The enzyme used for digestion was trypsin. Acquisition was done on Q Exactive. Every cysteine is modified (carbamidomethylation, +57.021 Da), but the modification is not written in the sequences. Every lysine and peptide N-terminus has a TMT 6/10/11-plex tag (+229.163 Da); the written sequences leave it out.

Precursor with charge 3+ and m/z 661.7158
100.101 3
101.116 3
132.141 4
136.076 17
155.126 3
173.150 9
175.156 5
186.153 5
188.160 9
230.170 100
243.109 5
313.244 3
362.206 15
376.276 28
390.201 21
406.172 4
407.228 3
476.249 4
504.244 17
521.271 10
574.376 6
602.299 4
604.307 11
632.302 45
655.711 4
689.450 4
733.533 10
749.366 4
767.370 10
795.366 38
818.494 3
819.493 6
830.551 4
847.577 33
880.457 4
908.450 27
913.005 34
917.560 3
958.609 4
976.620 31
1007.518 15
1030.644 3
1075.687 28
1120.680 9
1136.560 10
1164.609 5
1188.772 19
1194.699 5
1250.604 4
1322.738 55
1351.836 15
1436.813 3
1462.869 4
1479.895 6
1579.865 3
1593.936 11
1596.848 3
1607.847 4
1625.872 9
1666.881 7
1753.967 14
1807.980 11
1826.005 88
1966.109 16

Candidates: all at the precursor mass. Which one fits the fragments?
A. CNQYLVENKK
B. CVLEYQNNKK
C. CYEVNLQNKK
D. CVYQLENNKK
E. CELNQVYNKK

The answer is A. Matches (b and y ions) = 18 for A, 8 for B, 8 for C, 8 for D and 9 for E.

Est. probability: 99%
Identified fragments:
376.28 → y1
733.53 → y2
847.58 → y3
976.62 → y4
1075.69 → y5
1188.77 → y6
1351.84 → y7
1479.90 → y8
1593.94 → y9
390.20 → b1
504.24 → b2
632.30 → b3
795.37 → b4
908.45 → b5
1007.52 → b6
1136.56 → b7
1250.60 → b8
1607.85 → b9
830.55 → y3-NH3
958.61 → y4-H2O
1462.87 → y8-NH3
362.21 → a1
476.25 → a2
604.31 → a3
767.37 → a4
880.46 → a5
1579.87 → a9
655.71 → p-H2O+++
243.11 → internal NQ
406.17 → internal NQY
136.08 → imm(Y)
230.17 → cleaved tag